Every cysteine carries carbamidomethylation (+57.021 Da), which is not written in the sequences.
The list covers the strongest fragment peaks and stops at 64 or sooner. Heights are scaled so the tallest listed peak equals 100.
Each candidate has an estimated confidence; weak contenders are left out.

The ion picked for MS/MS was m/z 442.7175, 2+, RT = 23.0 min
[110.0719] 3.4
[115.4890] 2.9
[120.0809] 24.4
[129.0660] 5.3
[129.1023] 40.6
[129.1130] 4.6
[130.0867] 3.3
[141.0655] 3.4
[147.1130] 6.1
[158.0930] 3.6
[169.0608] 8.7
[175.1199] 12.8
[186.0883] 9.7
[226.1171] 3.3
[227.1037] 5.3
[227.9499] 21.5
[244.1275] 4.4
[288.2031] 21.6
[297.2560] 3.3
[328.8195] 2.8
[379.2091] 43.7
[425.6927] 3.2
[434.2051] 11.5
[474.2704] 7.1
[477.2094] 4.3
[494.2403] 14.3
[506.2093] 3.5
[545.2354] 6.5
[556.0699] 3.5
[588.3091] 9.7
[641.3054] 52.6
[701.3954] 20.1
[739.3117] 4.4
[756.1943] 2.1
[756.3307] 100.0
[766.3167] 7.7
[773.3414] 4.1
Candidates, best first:
  KDFDGFR (prob. 99%)
Modified residues: none
Elemental formula: C40H57N11O12
Share of listed intensity explained: 60%
Bonds covered: 5 of 6
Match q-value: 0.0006
Organism: Heterocephalus glaber
Measured neutral mass: 883.420 Da
Identified fragments:
120.0809 F immonium
129.1130 R immonium
158.0930 y1-NH3
175.1199 y1
226.1171 b2-H2O
227.1037 b2-NH3
244.1275 b2
379.2091 y3
434.2051 parent-NH3^2
477.2094 y4-NH3
494.2403 y4
545.2354 b5-H2O
641.3054 y5
739.3117 y6-NH3
756.3307 y6

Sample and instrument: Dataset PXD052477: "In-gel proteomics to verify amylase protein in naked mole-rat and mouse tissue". The study covers Mus musculus and Heterocephalus glaber. The sample: extract: in-gel tryptic digest. Cleavage enzyme: trypsin. Acquisition: HCD on Orbitrap Exploris 480.